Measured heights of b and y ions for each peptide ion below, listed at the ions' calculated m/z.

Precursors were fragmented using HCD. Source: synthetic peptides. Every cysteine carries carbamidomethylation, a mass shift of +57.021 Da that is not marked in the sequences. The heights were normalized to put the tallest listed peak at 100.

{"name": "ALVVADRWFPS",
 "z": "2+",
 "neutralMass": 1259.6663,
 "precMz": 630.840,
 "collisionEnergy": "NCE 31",
 "mass": [185.1284, 203.1026, 284.1969, 350.1711, 383.2653, 454.3024, 692.3515, 725.4304, 807.3784, 878.4155, 911.5098, 977.4839, 1058.5781, 1076.5524],
 "rel_int": [42, 100, 26, 6, 4, 2, 3, 9, 11, 40, 15, 44, 59, 18],
 "ann": ["b2", "y2", "b3", "y3", "b4", "b5", "y5", "b7", "y6", "y7", "b8", "y8", "b9", "y9"]}

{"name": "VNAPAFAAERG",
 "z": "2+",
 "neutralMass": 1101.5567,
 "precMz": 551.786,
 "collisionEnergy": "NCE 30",
 "mass": [214.1186, 232.1404, 285.1557, 325.6665, 361.1830, 409.7114, 432.2201, 445.2299, 503.2572, 650.3256, 721.3628, 818.4155, 889.4526, 1003.4955],
 "rel_int": [69, 3, 26, 1, 4, 62, 11, 16, 20, 28, 25, 100, 27, 7],
 "ann": ["b2", "y2", "b3", "y6^2+", "y3", "y8^2+", "y4", "y9^2+", "y5", "y6", "y7", "y8", "y9", "y10"]}

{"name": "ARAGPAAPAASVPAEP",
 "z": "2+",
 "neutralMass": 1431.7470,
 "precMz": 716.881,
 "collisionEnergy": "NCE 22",
 "mass": [116.0706, 245.1132, 413.2031, 417.7327, 461.2487, 510.7829, 512.2715, 524.2939, 559.3093, 594.8278, 595.3311, 659.3491, 763.4210, 834.4581, 838.4305, 921.4901, 1020.5585, 1188.6484, 1317.6909],
 "rel_int": [10, 5, 91, 2, 3, 8, 2, 1, 4, 7, 12, 86, 2, 4, 4, 4, 100, 5, 8],
 "ann": ["y1", "y2", "y4", "b10^2+", "b11^2+", "b12^2+", "y5", "b6", "b13^2+", "b14^2+", "b7", "b15^2+", "b9", "b10", "y9", "b11", "b12", "b14", "b15"]}

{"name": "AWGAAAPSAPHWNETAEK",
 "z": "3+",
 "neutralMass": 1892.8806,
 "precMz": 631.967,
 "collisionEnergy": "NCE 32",
 "mass": [147.1128, 258.1237, 276.1554, 315.1452, 347.1925, 386.1823, 448.2402, 457.2194, 507.7356, 528.2565, 556.2620, 577.2828, 591.7805, 635.2966, 683.8229, 691.3257, 719.3415, 754.8600, 790.3786, 818.8893, 877.4050, 1014.4639, 1111.5167, 1182.5538, 1269.5858, 1366.6385, 1437.6757],
 "rel_int": [20, 42, 10, 30, 6, 8, 8, 7, 10, 4, 22, 3, 4, 10, 100, 11, 31, 12, 9, 27, 18, 8, 46, 7, 7, 40, 3],
 "ann": ["y1", "b2", "y2", "b3", "y3", "b4", "y4", "b5", "y8^2+", "b6", "y9^2+", "y5", "y10^2+", "y11^2+", "y12^2+", "y6", "y13^2+", "y14^2+", "y15^2+", "y16^2+", "y7", "y8", "y9", "y10", "y11", "y12", "y13"]}

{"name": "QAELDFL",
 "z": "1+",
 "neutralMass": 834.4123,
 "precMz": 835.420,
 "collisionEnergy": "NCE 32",
 "mass": [132.1019, 200.1030, 279.1703, 329.1456, 442.2296, 557.2566, 704.3250],
 "rel_int": [4, 61, 30, 100, 10, 20, 13],
 "ann": ["y1", "b2", "y2", "b3", "b4", "b5", "b6"]}

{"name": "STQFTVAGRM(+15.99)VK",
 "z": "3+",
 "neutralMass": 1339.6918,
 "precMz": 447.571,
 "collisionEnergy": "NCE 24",
 "mass": [147.1128, 189.0870, 317.1456, 339.1918, 388.7260, 439.2498, 512.7841, 576.8134, 606.3392, 627.3372, 677.3763, 776.4447, 877.4924],
 "rel_int": [4, 22, 2, 4, 4, 19, 66, 100, 4, 10, 5, 2, 3],
 "ann": ["y1", "b2", "b3", "y6^2+", "y7^2+", "y8^2+", "y9^2+", "y10^2+", "y5", "y11^2+", "y6", "y7", "y8"]}

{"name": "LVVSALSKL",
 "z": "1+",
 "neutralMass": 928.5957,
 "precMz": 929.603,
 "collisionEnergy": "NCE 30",
 "mass": [213.1598, 260.1969, 312.2282, 347.2289, 399.2602, 460.3130, 470.2973, 531.3501, 583.3813, 618.3821, 717.4505, 816.5189],
 "rel_int": [70, 32, 37, 65, 26, 48, 100, 25, 37, 45, 38, 21],
 "ann": ["b2", "y2", "b3", "y3", "b4", "y4", "b5", "y5", "b6", "y6", "y7", "y8"]}

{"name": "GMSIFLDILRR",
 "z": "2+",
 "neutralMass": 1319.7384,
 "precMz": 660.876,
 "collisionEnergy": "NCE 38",
 "mass": [175.1190, 189.0692, 276.1013, 331.2201, 336.7112, 389.1853, 393.2532, 444.3041, 466.7874, 523.3295, 536.2537, 557.3882, 566.8455, 632.3657, 672.4152, 764.3647, 785.4992, 932.5676, 1045.6517, 1132.6837, 1146.6340],
 "rel_int": [100, 41, 86, 5, 7, 10, 7, 6, 24, 19, 2, 49, 32, 5, 20, 2, 20, 27, 2, 3, 12],
 "ann": ["y1", "b2", "b3", "y2", "y5^2+", "b4", "y6^2+", "y3", "y7^2+", "y8^2+", "b5", "y4", "y9^2+", "y10^2+", "y5", "b7", "y6", "y7", "y8", "y9", "b10"]}

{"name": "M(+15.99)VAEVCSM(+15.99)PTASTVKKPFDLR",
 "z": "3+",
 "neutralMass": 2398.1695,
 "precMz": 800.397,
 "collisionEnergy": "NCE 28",
 "mass": [175.1190, 247.1111, 288.2030, 318.1482, 447.1908, 546.2592, 647.3511, 730.4170, 775.4461, 803.9347, 847.4507, 903.5411, 927.4661, 977.0002, 1041.5216, 1077.0402, 1190.6892, 1261.7263, 1459.8268],
 "rel_int": [8, 57, 100, 55, 33, 8, 38, 36, 18, 10, 19, 13, 35, 29, 22, 47, 9, 6, 21],
 "ann": ["y1", "b2", "y2", "b3", "b4", "b5", "y5", "y13^2+", "y6", "y14^2+", "y15^2+", "y7", "y16^2+", "y17^2+", "y18^2+", "y19^2+", "y10", "y11", "y13"]}

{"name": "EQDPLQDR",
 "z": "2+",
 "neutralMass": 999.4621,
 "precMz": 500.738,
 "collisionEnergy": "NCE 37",
 "mass": [175.1190, 258.1085, 290.1459, 314.6743, 418.2045, 531.2885, 628.3413, 743.3682],
 "rel_int": [23, 3, 13, 17, 28, 21, 100, 14],
 "ann": ["y1", "b2", "y2", "y5^2+", "y3", "y4", "y5", "y6"]}

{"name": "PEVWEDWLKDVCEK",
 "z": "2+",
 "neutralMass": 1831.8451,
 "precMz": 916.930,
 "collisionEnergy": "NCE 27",
 "mass": [147.1128, 227.1026, 276.1554, 326.1711, 436.1860, 512.2504, 535.2545, 641.2930, 650.2814, 754.3480, 756.3199, 778.3763, 803.8821, 868.4034, 891.4604, 942.3992, 1055.4833, 1077.5398, 1192.5667, 1298.6052, 1321.6093, 1397.6736, 1507.6886],
 "rel_int": [10, 100, 10, 100, 50, 20, 40, 30, 40, 30, 40, 40, 60, 20, 30, 10, 10, 40, 40, 20, 40, 10, 40],
 "ann": ["y1", "b2", "y2", "b3", "y3", "b4", "y4", "b5", "y5", "y11^2+", "b6", "y6", "y12^2+", "y13^2+", "y7", "b7", "b8", "y8", "y9", "b10", "y10", "b11", "y11"]}

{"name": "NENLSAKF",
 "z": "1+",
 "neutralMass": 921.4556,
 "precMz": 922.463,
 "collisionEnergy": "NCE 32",
 "mass": [244.0928, 294.1812, 358.1357, 365.2183, 452.2504, 471.2198, 558.2518, 565.3344, 679.3774],
 "rel_int": [100, 41, 96, 18, 28, 34, 18, 11, 10],
 "ann": ["b2", "y2", "b3", "y3", "y4", "b4", "b5", "y5", "y6"]}

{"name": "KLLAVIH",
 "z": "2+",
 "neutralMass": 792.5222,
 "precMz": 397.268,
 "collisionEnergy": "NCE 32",
 "mass": [156.0768, 242.1863, 269.1608, 355.2704, 368.2292, 426.3075, 439.2664, 525.3759, 552.3504, 638.4600, 665.4344],
 "rel_int": [100, 4, 38, 3, 8, 3, 12, 5, 21, 2, 9],
 "ann": ["y1", "b2", "y2", "b3", "y3", "b4", "y4", "b5", "y5", "b6", "y6"]}